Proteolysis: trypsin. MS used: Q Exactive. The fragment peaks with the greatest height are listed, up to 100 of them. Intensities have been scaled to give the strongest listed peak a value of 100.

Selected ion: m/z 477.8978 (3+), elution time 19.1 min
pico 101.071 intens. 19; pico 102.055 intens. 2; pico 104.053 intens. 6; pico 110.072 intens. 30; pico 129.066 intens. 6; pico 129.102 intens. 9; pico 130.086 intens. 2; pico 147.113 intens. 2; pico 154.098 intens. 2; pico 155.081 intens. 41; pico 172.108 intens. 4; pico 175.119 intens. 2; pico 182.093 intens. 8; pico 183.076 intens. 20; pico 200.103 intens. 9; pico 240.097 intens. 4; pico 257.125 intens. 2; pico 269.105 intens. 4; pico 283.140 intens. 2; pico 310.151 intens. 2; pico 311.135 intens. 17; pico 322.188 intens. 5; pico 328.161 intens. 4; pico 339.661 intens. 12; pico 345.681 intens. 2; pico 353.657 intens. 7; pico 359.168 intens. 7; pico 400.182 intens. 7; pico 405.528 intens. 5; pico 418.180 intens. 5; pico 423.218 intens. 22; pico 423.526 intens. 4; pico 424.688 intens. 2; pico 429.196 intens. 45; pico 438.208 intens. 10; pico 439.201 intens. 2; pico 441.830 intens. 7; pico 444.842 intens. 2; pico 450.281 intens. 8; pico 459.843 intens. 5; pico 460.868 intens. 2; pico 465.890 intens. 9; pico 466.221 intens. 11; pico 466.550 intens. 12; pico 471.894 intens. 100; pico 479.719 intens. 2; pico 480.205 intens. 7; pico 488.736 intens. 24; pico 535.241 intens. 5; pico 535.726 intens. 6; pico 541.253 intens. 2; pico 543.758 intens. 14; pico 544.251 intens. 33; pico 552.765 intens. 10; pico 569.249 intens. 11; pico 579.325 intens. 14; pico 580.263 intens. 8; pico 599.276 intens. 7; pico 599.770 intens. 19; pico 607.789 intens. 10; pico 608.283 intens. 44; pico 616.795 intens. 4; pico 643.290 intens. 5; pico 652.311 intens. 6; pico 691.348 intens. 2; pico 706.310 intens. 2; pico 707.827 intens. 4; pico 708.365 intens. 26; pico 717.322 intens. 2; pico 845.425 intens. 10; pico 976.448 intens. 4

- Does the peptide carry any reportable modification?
  Negative.

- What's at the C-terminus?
  K (lysine).

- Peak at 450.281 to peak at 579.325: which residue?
  That is a gap of 129.044, so it matches glutamate (E) (residue mass 129.043).

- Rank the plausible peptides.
  QAQQMHEEFRK - 0.99

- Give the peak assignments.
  [(101.071, "a1+"), (102.055, "Imm-E"), (104.053, "Imm-M"), (110.072, "Imm-H"), (129.102, "y1-H2O+"), (130.086, "y1-NH3+"), (147.113, "y1+"), (172.108, "a2+"), (182.093, "b2-H2O+"), (183.076, "b2-NH3+"), (200.103, "b2+"), (257.125, "internal-QQ"), (269.105, "internal-MH"), (310.151, "b3-H2O+"), (311.135, "b3-NH3+"), (328.161, "b3+"), (345.681, "y5-H2O++"), (353.657, "b6-H2O++"), (418.180, "b7-H2O++"), (423.218, "y6++"), (438.208, "b4-H2O+"), (450.281, "y3+"), (471.894, "p-H2O+++"), (488.736, "y7++"), (543.758, "y8-H2O++"), (544.251, "y8-NH3++"), (552.765, "y8++"), (569.249, "b5-H2O+"), (579.325, "y4+"), (607.789, "y9-H2O++"), (608.283, "y9-NH3++"), (616.795, "y9++"), (643.290, "b10++"), (652.311, "y10++"), (706.310, "b6-H2O+"), (708.365, "y5+"), (845.425, "y6+")]

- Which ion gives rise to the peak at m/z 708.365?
  At m/z 708.365: y5+, corresponding to the last 5 residues (EEFRK), charge 1+.

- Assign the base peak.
  m/z 471.894 is assigned as p-H2O+++, that is, the whole peptide after loss of water.

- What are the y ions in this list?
  y1, y3, y4, y5, y6, y7, y8, y9 and y10.